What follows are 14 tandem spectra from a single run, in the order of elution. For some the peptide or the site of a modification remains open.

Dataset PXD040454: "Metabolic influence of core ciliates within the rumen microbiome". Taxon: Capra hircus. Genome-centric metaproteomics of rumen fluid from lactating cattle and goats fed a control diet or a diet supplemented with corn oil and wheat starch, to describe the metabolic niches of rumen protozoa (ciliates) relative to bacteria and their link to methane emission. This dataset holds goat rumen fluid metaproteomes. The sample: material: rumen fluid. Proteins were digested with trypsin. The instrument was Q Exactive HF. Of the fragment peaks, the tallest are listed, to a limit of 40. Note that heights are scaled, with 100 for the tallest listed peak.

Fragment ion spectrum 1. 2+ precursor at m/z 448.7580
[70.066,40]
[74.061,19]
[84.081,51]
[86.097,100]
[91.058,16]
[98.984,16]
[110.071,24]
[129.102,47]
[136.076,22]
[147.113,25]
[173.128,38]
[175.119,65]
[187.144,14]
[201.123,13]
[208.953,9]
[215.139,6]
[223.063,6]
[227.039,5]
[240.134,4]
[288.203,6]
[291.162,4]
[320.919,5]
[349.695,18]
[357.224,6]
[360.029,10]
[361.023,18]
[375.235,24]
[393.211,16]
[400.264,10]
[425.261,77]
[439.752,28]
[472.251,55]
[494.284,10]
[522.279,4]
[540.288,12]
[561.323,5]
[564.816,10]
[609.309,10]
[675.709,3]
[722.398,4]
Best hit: SLRDHLR 75%
Interpreted peaks: 86.097 (imm L/I), 425.261 (y_3), 175.119 (y_1), 472.251 (b_4), 173.128 (a_2), 439.752 (prec-H2O^2), 110.071 (imm H), 201.123 (b_2), 540.288 (y_4), 609.309 (b_5), 288.203 (y_2), 357.224 (b_3), 722.398 (b_6), 522.279 (y_4-H2O)

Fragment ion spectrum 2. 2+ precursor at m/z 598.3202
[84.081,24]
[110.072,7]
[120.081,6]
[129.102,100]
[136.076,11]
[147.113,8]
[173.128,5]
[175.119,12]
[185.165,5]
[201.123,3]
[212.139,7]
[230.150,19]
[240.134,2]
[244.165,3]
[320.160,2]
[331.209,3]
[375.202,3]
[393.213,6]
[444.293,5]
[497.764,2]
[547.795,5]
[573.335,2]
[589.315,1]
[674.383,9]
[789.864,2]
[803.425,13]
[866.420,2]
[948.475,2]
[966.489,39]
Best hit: TKYETELGVR 99%
Calculated monoisotopic mass: 1194.6245 Da; Mass error: +1.2 ppm; Matched intensity: 52%; Bond coverage: 8 of 9
Interpreted peaks: 966.489 (y_8), 84.081 (imm K-NH3), 230.150 (b_2), 803.425 (y_7), 175.119 (y_1), 136.076 (imm Y), 674.383 (y_6), 212.139 (b_2-H2O), 393.213 (b_3), 547.795 (y_9^2), 444.293 (y_4), 331.209 (y_3), 375.202 (b_3-H2O), 573.335 (y_5), 948.475 (y_8-H2O), 589.315 (prec-H2O^2)

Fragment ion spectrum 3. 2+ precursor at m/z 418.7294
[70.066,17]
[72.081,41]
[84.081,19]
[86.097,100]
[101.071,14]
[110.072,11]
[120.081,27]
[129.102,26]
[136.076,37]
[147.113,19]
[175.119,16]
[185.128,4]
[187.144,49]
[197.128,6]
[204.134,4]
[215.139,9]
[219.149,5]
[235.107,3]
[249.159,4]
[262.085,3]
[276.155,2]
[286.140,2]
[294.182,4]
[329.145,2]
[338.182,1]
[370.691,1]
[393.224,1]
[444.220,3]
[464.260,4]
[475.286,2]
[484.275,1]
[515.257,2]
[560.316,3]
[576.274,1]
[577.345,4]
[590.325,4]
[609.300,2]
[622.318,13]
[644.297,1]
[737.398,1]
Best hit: not identified

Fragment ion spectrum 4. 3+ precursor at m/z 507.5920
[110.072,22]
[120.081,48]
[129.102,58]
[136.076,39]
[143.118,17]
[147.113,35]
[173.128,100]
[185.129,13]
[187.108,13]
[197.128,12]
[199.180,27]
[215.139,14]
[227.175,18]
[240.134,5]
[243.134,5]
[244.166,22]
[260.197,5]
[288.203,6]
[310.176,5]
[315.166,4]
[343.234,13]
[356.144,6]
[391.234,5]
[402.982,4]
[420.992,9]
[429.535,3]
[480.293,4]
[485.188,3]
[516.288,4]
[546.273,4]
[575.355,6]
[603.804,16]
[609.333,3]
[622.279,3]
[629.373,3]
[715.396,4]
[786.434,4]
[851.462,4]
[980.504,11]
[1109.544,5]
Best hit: SLNPEEEIEHPVK 99%
Calculated monoisotopic mass: 1519.7518 Da; Mass error: +1.5 ppm; Matched intensity: 49%; Bond coverage: 8 of 12
Interpreted peaks: 173.128 (a_2), 129.102 (y_1-H2O), 147.113 (y_1), 110.072 (imm H), 603.804 (y_10^2), 343.234 (y_3), 980.504 (y_8), 356.144 (internal PEE), 1109.544 (y_9), 480.293 (y_4), 546.273 (y_9-H2O^2), 851.462 (y_7), 315.166 (b_3), 609.333 (y_5), 485.188 (internal PEEE)

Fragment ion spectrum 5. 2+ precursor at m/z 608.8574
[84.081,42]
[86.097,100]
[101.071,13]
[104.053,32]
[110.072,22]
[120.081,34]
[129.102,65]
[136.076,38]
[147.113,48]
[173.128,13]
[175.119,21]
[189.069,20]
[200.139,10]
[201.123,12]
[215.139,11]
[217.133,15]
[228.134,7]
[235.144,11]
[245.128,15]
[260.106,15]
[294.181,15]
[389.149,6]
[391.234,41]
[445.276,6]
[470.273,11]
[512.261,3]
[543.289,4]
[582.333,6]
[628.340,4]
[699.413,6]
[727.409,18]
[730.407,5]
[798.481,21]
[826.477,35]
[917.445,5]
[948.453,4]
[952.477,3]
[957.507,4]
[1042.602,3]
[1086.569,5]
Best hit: no peptide assigned

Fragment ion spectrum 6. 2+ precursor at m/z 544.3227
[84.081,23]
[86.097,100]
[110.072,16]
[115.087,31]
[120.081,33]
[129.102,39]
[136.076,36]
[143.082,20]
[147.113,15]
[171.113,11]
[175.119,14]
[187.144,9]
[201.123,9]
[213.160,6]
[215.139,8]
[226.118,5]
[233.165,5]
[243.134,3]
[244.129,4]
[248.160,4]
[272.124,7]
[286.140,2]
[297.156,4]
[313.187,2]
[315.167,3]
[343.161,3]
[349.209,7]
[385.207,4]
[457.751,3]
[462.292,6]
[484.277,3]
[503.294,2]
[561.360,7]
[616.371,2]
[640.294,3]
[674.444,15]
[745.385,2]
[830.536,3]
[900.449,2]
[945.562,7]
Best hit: unassigned

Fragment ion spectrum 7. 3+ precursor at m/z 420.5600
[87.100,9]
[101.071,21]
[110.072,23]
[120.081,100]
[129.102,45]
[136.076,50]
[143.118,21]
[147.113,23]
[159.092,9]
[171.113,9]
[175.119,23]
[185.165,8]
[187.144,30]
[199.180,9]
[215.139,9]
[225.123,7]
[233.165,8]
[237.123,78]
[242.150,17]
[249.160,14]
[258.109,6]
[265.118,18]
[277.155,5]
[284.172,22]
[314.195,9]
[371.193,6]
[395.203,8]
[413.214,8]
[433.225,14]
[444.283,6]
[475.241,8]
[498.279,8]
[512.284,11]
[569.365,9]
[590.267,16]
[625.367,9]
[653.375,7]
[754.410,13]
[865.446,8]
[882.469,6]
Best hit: none found

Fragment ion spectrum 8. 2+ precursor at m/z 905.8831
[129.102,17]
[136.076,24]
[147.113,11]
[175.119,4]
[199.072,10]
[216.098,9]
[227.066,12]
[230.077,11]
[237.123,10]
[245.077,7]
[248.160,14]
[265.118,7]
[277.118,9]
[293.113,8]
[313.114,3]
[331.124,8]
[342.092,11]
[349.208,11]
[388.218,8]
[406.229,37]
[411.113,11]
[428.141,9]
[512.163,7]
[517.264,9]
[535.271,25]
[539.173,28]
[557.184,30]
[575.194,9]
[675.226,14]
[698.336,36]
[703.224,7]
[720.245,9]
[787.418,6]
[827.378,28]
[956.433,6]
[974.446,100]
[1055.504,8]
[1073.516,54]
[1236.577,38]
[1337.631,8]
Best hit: EDDNTYVFEYEGTTK 90%
Calculated monoisotopic mass: 1809.7581 Da; Mass error: -3.6 ppm; Matched intensity: 86%; Bond coverage: 12 of 14
Interpreted peaks: 974.446 (y_8), 1073.516 (y_9), 1236.577 (y_10), 406.229 (y_4), 698.336 (y_6), 557.184 (b_5-H2O), 827.378 (y_7), 535.271 (y_5), 136.076 (imm Y), 129.102 (y_1-H2O), 248.160 (y_2), 227.066 (b_2-H2O), 349.208 (y_3), 342.092 (b_3-H2O), 230.077 (internal DN), 147.113 (y_1), 237.123 (internal TY-CO), 575.194 (b_5), 216.098 (internal NT), 517.264 (y_5-H2O), 720.245 (b_6-H2O), 277.118 (internal FE), 331.124 (internal DNT), 388.218 (y_4-H2O), 1337.631 (y_11), 293.113 (internal EY), 1055.504 (y_9-H2O), 265.118 (internal TY), 245.077 (b_2), 956.433 (y_8-H2O), 313.114 (internal DNT-H2O)

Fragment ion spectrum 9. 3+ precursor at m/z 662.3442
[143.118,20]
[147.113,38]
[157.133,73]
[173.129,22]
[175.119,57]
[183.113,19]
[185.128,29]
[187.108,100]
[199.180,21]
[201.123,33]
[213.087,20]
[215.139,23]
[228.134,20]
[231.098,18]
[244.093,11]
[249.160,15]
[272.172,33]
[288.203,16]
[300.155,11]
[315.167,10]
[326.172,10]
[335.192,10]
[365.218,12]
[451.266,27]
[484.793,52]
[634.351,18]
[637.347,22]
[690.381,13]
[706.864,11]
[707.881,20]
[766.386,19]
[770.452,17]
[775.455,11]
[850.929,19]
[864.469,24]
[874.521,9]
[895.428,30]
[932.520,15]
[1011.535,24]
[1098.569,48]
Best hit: unassigned

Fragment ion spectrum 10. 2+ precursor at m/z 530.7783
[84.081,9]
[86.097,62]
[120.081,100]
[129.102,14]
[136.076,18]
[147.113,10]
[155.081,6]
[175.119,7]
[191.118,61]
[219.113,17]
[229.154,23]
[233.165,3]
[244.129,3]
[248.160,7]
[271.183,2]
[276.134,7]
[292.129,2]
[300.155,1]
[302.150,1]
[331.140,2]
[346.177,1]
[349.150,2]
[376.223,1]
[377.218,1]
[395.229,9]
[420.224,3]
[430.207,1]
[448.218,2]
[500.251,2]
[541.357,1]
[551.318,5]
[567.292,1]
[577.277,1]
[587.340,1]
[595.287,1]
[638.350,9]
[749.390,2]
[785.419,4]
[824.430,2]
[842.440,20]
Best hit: no peptide assigned

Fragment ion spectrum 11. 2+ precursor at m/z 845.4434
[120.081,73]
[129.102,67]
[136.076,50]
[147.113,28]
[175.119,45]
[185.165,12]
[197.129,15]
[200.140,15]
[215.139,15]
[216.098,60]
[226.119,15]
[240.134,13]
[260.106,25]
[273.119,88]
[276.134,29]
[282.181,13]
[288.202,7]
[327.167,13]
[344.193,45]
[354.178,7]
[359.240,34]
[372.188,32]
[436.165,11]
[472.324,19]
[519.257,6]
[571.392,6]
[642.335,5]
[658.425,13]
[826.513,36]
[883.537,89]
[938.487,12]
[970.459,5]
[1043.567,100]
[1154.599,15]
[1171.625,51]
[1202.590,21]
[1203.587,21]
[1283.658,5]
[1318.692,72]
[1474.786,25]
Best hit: SQGVFQC[+57.0215]GPASVIAIR 99%
Calculated monoisotopic mass: 1688.8668 Da; Mass error: +3.2 ppm; Matched intensity: 72%; Bond coverage: 13 of 15
Interpreted peaks: 1043.567 (y_10), 883.537 (y_9), 273.119 (b_3), 120.081 (imm F), 1318.692 (y_12), 216.098 (b_2), 1171.625 (y_11), 175.119 (y_1), 344.193 (a_4), 826.513 (y_8), 359.240 (y_3), 372.188 (b_4), 276.134 (internal FQ), 1474.786 (y_14), 472.324 (y_4), 226.119 (internal GPA), 1154.599 (y_11-NH3), 658.425 (y_6), 436.165 (internal FQC[+57.0215]), 288.202 (y_2), 354.178 (b_4-H2O), 571.392 (y_5), 519.257 (b_5)

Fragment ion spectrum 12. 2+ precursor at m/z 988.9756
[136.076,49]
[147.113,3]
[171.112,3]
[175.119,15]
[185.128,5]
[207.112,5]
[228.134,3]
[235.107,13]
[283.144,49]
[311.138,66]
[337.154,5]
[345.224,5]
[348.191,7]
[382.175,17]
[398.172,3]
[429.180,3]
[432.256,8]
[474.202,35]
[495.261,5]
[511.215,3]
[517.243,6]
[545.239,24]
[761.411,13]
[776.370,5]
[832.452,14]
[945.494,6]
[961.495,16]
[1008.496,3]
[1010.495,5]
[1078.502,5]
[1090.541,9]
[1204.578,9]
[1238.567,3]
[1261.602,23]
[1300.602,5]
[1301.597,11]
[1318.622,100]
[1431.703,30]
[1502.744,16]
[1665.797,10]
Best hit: unidentified

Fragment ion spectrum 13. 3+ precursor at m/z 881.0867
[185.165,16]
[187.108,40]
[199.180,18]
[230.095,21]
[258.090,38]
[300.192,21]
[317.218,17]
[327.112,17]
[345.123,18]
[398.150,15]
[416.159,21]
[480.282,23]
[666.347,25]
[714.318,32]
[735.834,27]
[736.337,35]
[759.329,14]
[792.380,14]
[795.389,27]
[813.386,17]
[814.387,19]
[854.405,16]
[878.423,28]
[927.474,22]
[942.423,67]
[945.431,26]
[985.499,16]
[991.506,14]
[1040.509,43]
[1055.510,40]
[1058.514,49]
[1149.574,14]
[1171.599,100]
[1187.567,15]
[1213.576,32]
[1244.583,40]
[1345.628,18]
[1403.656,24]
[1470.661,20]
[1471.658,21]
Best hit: no reliable match

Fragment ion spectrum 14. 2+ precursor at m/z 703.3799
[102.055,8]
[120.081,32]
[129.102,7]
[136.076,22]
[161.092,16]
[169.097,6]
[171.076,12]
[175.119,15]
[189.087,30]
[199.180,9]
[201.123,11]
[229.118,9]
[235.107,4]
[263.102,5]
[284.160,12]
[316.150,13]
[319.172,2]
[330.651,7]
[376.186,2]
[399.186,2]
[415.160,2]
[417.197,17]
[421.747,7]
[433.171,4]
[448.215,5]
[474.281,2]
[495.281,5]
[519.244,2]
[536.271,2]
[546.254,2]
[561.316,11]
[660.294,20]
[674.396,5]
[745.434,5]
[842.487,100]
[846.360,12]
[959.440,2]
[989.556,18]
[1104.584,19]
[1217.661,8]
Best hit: unknown